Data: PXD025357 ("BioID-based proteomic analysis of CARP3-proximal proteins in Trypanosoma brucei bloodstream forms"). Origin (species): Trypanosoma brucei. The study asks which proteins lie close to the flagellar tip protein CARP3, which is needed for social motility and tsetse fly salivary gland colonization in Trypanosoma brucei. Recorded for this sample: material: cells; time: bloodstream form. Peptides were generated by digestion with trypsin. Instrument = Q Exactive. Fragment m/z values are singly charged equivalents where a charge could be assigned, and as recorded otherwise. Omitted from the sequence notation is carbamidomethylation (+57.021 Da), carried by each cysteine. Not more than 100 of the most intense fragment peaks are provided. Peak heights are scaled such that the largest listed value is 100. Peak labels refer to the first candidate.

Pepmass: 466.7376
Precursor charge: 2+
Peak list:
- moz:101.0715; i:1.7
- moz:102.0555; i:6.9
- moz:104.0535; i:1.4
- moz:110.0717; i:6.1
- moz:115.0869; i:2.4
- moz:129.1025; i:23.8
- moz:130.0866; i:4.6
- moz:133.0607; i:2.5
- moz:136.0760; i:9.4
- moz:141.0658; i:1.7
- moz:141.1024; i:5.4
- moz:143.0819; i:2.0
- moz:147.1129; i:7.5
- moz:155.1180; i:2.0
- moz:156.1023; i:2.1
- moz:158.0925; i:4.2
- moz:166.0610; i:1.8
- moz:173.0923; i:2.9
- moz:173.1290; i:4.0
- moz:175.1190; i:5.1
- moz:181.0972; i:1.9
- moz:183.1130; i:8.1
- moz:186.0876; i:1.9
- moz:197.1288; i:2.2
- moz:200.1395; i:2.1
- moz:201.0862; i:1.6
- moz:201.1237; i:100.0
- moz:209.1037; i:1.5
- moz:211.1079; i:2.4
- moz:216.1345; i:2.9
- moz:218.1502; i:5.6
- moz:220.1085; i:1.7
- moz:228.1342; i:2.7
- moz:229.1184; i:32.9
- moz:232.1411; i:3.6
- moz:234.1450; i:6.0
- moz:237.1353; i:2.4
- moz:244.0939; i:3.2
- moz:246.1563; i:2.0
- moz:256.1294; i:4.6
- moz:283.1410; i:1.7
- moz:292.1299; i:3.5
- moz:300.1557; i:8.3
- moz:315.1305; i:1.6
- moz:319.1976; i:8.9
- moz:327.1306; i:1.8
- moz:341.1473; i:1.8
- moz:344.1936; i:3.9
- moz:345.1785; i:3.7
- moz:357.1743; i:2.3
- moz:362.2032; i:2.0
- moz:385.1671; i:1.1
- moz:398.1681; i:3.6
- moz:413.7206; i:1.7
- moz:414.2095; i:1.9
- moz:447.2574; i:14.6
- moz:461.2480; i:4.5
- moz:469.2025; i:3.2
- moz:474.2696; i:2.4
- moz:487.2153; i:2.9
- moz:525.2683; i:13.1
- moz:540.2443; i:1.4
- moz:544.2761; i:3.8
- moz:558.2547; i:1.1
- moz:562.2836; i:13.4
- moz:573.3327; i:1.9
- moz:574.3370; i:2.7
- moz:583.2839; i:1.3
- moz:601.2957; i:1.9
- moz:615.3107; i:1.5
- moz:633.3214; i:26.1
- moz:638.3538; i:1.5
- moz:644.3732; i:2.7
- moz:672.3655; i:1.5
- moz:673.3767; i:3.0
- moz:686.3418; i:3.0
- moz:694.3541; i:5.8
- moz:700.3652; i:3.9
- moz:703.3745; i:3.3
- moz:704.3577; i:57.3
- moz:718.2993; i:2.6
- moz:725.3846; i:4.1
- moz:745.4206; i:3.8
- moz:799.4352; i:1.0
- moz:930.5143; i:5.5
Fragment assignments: 115.0869 = internal AA-CO, 129.1025 = y1-H2O, 130.0866 = y1-NH3, 143.0819 = internal AA, 147.1129 = y1, 173.0923 = internal AT, 200.1395 = y2-H2O, 201.1237 = a2, 211.1079 = b2-H2O, 218.1502 = y2, 229.1184 = b2, 244.0939 = internal ADG, 300.1557 = b3, 315.1305 = internal AADG, 319.1976 = y3, 447.2574 = y5, 544.2761 = y6-H2O, 562.2836 = y6, 615.3107 = y7-H2O, 633.3214 = y7, 686.3418 = y8-H2O, 704.3577 = y8, 799.4352 = y9-H2O
Peptide call: DLAADGATAK
Assignment confidence: 0.99
Alternative assignments: none in contention
Modifications: none
Molecular formula: C38H65N11O16
Theoretical neutral mass: 931.4611 Da
Error: -0.5 ppm
Intensity explained: 62%
Bond coverage: 7 of 9
Measured neutral mass: 931.461 Da
Order not shown by the fragments: D1-L2, G6-A7